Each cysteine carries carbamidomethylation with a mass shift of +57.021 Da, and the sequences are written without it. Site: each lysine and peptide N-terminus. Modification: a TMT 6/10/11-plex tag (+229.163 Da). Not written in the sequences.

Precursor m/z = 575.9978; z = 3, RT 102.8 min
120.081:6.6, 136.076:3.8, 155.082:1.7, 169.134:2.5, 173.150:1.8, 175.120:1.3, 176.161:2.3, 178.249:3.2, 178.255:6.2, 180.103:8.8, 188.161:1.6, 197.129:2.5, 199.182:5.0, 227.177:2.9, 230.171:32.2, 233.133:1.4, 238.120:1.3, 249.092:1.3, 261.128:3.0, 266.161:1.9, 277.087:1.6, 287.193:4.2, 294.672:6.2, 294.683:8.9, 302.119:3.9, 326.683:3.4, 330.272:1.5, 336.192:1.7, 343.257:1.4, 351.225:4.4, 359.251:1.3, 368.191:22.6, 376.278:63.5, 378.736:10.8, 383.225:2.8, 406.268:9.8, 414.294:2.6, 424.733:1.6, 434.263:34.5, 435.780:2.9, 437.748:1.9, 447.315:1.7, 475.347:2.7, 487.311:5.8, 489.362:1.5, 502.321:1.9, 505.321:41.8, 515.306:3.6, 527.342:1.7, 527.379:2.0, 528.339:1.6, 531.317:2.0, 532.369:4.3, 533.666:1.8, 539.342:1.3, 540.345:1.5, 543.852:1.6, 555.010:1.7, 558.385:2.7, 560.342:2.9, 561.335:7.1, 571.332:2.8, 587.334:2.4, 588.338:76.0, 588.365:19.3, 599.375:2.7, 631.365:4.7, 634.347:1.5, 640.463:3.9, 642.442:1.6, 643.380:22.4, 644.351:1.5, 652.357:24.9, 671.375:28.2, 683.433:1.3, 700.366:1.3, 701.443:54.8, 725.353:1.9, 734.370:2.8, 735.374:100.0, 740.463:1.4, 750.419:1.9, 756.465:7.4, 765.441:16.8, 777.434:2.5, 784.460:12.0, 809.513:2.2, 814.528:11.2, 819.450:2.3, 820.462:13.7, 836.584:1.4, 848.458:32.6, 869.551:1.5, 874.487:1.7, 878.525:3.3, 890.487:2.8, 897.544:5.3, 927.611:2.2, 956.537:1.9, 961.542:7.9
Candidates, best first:
1. GFPGM(ox)ILLM(ox)EK [almost certain]
Chemical formula: C73[13C]8H134N14[15N]2O20S2
Monoisotopic mass: 1724.9611 Da
Cleavages seen: 10 of 10
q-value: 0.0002
Protein match: 1-acyl-sn-glycerol-3-phosphate acyltransferase (Dhaf_3386, B8G2Q4)
Location: 123-133
Neutral mass: 1724.972 Da
Order not fixed by the main ion series: none
Marked peaks:
immonium F	120.081
int PG	155.082
int IL-CO	199.182
int IL	227.177
tag ion	230.171
int M(ox)I-CO	233.133
int M(ox)E-CO	249.092
int M(ox)I	261.128
int M(ox)E	277.087
b1	287.193
y3-CH4SO 2+	294.683
int PGM(ox)	302.119
y3 2+	326.683
y4-CH4SO 2+	351.225
y1-NH3	359.251
y1	376.278
y4 2+	383.225
a2	406.268
b2	434.263
y2-H2O	487.311
y2	505.321
b3	531.317
a4	560.342
b4	588.338
y3-H2O	634.347
y3	652.357
b5-CH4SO	671.375
y4-CH4SO	701.443
b5	735.374
y4	765.441
b6-CH4SO	784.460
y5-CH4SO	814.528
a6	820.462
b6	848.458
y5	878.525
b7-CH4SO	897.544
y6-CH4SO	927.611
b7	961.542

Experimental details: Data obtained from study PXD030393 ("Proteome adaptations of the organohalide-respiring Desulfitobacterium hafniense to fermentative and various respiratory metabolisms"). The biological source of the sample is Desulfitobacterium hafniense DCB-2. Conditions of this sample: strain: DCB-2; material: cells; extract: OFF-Gel peptide fraction; fraction: 07. The proteins had been digested by trypsin. Peptides were fragmented with HCD and the spectra were recorded on Orbitrap Fusion Lumos.